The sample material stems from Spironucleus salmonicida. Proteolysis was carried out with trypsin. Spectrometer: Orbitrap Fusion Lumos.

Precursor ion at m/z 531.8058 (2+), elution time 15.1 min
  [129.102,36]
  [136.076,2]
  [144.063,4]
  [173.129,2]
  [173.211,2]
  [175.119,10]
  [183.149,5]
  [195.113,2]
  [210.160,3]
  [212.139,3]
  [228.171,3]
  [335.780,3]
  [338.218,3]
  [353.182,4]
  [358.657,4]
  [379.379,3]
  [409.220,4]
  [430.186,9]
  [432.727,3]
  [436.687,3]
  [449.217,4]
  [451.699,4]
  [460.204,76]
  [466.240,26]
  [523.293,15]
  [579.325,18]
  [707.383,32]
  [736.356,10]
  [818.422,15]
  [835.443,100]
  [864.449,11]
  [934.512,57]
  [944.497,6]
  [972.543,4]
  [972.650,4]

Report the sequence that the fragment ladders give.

Neutral mass 1061.597 Da (precursor m/z 531.8058, 2+).

From a start of water plus a proton (19.018), the y ions read from the C-terminal end:
y1 175.119: +156.101 = R
y3 466.240: +291.121 = tentatively Q + Y, order unknown
y4 579.325: +113.085 = L/I
y5 707.383: +128.058 = Q
y6 835.443: +128.060 = Q
y7 934.512: +99.069 = V
Remaining mass between the last y ion and MH+: 128.09 = K

These singly charged ions give only part of the sequence: KVQQL<gap 291.121>R. L stands for leucine or isoleucine, which have the same mass.

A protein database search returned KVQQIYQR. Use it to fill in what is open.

The gap of 291.121 is YQ, calculated 291.122.
The peptide's calculated mass is 1061.598 Da.

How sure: 99%
Annotated peaks:
Y immonium	136.076
y1	175.119
b2-H2O	210.160
b2	228.171
b3-H2O	338.218
y3-NH3	449.217
y3	466.240
precursor-NH3++	523.293
y4	579.325
y5	707.383
y6-NH3	818.422
y6	835.443
y7	934.512